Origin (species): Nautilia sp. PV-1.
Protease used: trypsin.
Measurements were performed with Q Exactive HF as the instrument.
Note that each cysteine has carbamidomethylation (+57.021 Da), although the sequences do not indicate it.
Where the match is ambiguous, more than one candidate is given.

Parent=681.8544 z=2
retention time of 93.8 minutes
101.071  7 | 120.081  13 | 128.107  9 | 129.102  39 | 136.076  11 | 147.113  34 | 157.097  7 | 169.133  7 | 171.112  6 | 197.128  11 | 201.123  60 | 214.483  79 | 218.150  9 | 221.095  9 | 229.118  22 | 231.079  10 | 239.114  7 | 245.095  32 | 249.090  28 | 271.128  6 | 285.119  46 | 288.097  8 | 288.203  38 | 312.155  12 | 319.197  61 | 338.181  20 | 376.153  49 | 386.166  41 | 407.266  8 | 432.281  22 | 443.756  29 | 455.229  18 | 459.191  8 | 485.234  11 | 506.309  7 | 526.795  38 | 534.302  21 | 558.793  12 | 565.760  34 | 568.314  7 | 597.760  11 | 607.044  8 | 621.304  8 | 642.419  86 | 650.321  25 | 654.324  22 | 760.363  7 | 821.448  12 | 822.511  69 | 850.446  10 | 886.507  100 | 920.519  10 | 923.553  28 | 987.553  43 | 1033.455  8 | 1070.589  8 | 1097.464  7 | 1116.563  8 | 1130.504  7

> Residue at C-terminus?
K (lysine).

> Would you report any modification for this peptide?
Yes. Mods: oxidation on M3 and oxidation on M6.

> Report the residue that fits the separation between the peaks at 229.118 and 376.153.
The interval measures 147.035 and matches methionine (M) with oxidation, residue mass 147.035.

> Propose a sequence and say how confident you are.
1. DLM[Oxidation]TPM[Oxidation]PLITAK (0.99)

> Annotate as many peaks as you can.
y8 886.507, y6 642.419, y8-CH4SO 822.511, y3 319.197, a2 201.123, b3 376.153, y9 987.553, y1-H2O 129.102, y1 147.113, y8^2 443.756, y9-CH4SO 923.553, b2 229.118, y4 432.281, int PM[Oxidation]PL 455.229, b3-CH4SO 312.155, y10-H2O^2 558.793, y2 218.150, b4-H2O 459.191, y10-CH4SO 1070.589, int PM[Oxidation]PLI 568.314